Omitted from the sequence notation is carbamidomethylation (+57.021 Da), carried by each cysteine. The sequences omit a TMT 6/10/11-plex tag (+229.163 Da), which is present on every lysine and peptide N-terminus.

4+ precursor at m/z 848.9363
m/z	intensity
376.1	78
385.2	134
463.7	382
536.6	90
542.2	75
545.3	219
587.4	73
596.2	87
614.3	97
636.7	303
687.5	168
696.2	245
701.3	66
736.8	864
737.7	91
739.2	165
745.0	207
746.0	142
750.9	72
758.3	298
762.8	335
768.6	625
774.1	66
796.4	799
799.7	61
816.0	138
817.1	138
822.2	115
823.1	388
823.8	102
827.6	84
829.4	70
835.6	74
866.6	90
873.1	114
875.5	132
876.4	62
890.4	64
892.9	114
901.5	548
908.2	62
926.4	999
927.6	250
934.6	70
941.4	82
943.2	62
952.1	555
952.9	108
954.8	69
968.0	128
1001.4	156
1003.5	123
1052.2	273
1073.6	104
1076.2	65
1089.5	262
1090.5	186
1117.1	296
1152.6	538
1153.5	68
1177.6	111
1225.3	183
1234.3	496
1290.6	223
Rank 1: ASNGMEASITVTVTGTQGANLAYPAGSTQPIR
Confidence: probable, 90%
Modified residues: only the fixed ones; Explained intensity: 56%; Bonds covered: 17 of 31; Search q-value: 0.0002; Protein: Basement membrane-specific heparan sulfate proteoglycan core protein (HSPG2, P98160); Residues: 2313-2344; Taxon: Homo sapiens
Fragment ions: 385.2: y3, 463.7: y9^2, 542.2: b4-NH3, 545.3: y10^2, 614.3: y5, 701.3: y6, 758.3: y7, 796.4: b14^2, 829.4: y8, 866.6: b16-H2O^2, 873.1: y17^2, 875.5: b16^2, 890.4: b7, 901.5: y18^2, 926.4: y9, 927.6: y9 M+1, 952.1: y19^2, 968.0: b18^2, 1001.4: y20^2, 1003.5: b19^2, 1052.2: y21^2, 1089.5: y10, 1117.1: b21^2, 1152.6: b22^2, 1225.3: b23-H2O^2, 1234.3: b23^2, 1290.6: b11

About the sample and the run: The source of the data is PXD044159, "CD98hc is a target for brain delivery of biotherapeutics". Sample from Homo sapiens. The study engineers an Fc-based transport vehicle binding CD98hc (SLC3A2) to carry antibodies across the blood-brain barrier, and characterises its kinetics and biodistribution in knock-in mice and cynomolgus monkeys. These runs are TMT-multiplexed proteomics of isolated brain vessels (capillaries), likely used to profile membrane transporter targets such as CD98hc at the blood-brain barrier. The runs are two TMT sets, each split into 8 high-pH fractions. Protein cleavage by trypsin. The fragmentation method was CID, and the measurements were made on Orbitrap Fusion. Expect fragment mass errors of up to 0.5 m/z.